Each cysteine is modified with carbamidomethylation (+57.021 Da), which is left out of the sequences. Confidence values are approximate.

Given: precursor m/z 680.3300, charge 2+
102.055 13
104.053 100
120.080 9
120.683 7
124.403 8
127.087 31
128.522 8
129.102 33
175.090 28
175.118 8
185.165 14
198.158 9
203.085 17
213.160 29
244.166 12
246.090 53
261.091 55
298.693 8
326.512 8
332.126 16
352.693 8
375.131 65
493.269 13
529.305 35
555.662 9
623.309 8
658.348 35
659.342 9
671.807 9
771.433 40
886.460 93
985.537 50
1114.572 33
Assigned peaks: {"y_2": 244.166, "y_4": 529.305, "y_5": 658.348, "y_6": 771.433, "y_7": 886.460, "y_8": 985.537, "y_8(2+)": 493.269, "y_9": 1114.572, "y_10(2+)": 623.309, "b_2": 246.090, "b_3": 375.131, "y_1-H2O": 129.102, "internal ME": 261.091, "E immonium": 102.055, "M immonium": 104.053}
Putative IDs:
1) (+43.01)-AMEVDIEERPK, probability 99%
Formula: C56H94N16O21S
Monoisotopic mass: 1358.6500 Da
Precursor error: -3.4 ppm
Bonds covered: 8 of 10
Protein match: Nucleolar protein 16 (NOP16, Q9Y3C1)
Protein positions: 75-85
Organism: Homo sapiens
Measured neutral mass: 1358.645 Da
Order not shown by the fragments: E8-R9, P10-K11

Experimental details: The sample material stems from Homo sapiens. Proteolysis: trypsin. Fragmentation was done with HCD.